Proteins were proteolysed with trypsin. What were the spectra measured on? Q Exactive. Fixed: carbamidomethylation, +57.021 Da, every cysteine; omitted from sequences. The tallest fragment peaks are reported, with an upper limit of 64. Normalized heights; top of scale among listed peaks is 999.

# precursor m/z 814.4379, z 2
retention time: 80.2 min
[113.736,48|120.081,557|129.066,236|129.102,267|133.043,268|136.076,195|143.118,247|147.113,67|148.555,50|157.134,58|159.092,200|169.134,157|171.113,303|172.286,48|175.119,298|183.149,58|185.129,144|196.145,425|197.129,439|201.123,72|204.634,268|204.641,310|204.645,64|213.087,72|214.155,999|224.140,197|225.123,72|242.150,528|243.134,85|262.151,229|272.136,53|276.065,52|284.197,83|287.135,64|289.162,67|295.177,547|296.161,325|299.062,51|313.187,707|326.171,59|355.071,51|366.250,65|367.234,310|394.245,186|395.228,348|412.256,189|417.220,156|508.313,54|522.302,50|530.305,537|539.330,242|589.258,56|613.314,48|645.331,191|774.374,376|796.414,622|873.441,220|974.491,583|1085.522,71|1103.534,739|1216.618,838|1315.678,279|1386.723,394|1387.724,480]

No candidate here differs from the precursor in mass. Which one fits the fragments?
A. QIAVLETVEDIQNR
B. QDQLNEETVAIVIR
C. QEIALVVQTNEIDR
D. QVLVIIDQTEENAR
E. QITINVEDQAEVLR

It's A: QIAVLETVEDIQNR. Tally of matched b and y ions: 15 for A, 1 for B, 2 for C, 1 for D and 3 for E.

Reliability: firm
Identified fragments: a_2 214.16 | y_10 1216.62 | y_9 1103.53 | b_3 313.19 | y_8 974.49 | b_3-H2O 295.18 | y_4 530.31 | b_2 242.15 | y_12 isotope 1387.72 | y_12 1386.72 | y_6 774.37 | b_4-NH3 395.23 | b_3-NH3 296.16 | internal AV 171.11 | y_1 175.12 | y_11 1315.68 | internal AV-CO 143.12 | y_7 873.44 | b_2-H2O 224.14 | y_5 645.33 | b_4 412.26 | b_4-H2O 394.25 | y_3 417.22 | internal IA 185.13 | internal LE 243.13 | internal IAV 284.20 | internal TV 201.12 | b_2-NH3 225.12 | y_9-H2O 1085.52 | y_2 289.16 | internal IA-CO 157.13 | b_5-NH3 508.31 | y_2-NH3 272.14